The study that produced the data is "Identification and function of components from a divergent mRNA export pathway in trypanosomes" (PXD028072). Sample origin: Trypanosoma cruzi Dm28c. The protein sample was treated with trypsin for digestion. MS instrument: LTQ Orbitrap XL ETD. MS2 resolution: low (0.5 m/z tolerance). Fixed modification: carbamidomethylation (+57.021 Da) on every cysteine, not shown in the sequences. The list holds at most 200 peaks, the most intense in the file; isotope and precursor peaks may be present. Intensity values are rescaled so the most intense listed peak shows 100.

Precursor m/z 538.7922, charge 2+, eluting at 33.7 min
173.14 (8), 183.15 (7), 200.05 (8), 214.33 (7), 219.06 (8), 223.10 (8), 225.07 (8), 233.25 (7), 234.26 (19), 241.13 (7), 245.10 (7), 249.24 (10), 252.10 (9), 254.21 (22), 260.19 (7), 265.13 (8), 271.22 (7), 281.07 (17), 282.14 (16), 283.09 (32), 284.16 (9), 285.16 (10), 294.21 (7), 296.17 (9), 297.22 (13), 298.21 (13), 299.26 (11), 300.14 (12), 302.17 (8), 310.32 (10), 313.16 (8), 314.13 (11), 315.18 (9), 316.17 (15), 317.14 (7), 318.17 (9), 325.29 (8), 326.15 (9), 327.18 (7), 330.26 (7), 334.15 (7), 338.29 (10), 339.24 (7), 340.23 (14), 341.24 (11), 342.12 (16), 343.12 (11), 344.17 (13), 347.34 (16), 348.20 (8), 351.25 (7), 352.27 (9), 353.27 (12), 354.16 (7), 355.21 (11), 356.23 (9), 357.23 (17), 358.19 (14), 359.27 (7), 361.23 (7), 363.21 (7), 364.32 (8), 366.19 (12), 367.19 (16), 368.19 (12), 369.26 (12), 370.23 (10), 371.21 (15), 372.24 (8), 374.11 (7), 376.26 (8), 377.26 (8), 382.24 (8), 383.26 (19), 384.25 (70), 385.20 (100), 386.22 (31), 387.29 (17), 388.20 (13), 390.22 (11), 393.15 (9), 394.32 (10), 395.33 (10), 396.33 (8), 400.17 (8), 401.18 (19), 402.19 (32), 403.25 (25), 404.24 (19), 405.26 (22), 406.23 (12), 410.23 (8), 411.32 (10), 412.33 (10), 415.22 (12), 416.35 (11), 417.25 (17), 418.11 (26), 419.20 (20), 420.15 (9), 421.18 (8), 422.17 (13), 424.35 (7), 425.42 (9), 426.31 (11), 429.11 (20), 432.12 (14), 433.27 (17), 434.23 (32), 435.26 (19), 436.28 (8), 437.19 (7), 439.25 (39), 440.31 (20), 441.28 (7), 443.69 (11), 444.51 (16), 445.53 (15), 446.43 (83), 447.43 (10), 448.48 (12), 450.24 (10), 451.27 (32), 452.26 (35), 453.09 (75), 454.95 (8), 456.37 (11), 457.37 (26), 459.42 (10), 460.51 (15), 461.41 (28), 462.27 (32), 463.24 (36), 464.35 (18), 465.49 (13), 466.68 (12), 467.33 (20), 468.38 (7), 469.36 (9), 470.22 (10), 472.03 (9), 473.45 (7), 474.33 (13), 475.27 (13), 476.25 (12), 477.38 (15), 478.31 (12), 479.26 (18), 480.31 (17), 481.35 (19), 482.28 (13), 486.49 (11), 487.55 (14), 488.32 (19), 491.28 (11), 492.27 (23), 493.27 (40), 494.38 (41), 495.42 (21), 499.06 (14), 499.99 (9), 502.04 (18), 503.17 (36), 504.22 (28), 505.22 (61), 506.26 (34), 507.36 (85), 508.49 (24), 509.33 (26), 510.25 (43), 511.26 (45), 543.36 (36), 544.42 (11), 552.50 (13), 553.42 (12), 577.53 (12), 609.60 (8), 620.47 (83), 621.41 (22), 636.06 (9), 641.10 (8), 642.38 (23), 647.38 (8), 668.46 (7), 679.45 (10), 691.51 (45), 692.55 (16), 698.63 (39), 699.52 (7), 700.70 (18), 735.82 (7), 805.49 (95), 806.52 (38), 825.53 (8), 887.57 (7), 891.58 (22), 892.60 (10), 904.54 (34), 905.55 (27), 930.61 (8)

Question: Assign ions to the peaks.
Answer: y2 +SK 234.26; y3 +I 347.34; y4 +C 507.36; y5 +I 620.47; y6 +A 691.51; y7 +N 805.49; y8 +V 904.54; y8²⁺ 453.09; b2 +AT 173.14; b5 +VNA 457.37; b9 930.61; y3-NH3 330.26; y8-NH3 887.57; b3-H2O 254.21; b4-NH3 369.26; b8-H2O 825.53; y4 M+1 508.49; y5 M+1 621.41; y6 M+1 692.55; y7 M+1 806.52

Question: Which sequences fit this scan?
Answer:
- ATVNAICISK - confident

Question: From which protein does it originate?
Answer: Cilia- and flagella-associated protein 52 (TCDM_07459, V5BIZ5), residues 468 to 477.

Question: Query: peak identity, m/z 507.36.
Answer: The ion y4 gives the peak at m/z 507.36; it corresponds to the last 4 residues (CISK), charge 1+.

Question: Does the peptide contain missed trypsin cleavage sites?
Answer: No, none.